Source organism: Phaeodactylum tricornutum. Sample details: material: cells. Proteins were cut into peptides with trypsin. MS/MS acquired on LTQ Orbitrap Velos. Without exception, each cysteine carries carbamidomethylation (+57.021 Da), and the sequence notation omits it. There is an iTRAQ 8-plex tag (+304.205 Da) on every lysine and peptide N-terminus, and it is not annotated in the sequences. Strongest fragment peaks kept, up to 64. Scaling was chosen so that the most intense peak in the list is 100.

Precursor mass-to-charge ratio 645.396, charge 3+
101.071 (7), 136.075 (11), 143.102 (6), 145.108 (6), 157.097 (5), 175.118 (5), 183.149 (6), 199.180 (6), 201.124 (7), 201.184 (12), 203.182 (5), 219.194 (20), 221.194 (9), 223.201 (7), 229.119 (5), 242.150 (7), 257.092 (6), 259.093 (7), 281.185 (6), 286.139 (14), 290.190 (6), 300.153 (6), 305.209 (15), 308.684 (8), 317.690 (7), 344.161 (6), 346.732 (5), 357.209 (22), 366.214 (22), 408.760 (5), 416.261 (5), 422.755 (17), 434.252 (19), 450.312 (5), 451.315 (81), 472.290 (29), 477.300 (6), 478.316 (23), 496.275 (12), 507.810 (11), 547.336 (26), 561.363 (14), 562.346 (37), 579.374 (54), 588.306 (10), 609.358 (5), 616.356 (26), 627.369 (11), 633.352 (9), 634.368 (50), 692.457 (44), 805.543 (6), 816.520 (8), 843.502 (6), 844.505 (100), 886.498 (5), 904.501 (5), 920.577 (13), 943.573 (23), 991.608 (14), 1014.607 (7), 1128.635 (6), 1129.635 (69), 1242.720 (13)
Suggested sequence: EISPLVADLLQK, probability 0.99
Elemental formula: C74[13C]14H152N20[15N]2O25
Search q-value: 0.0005
Source protein: Protein kinase domain-containing protein (PTTT1_LOCUS28295, A0A8J9X7X0)
Species: Phaeodactylum tricornutum
Precursor neutral mass: 1933.166 Da
Peak annotations: y1 = 451.315; y2 = 579.374; y2++ = 290.190; y3 = 692.457; y3++ = 346.732; y4 = 805.543; y6 = 991.608; b1 = 434.252; b2 = 547.336; b3 = 634.368; b5 = 844.505; b6 = 943.573; b7 = 1014.607; b8 = 1129.635; b9 = 1242.720; y2-H2O = 561.363; y2-NH3 = 562.346; b3-H2O = 616.356; internal IS = 201.124; internal DL = 229.119; internal LQ = 242.150; internal VAD = 286.139; internal ADL = 300.153; internal PLVAD = 496.275; internal PLVADL = 609.358; Q immonium = 101.071; intact tag = 305.209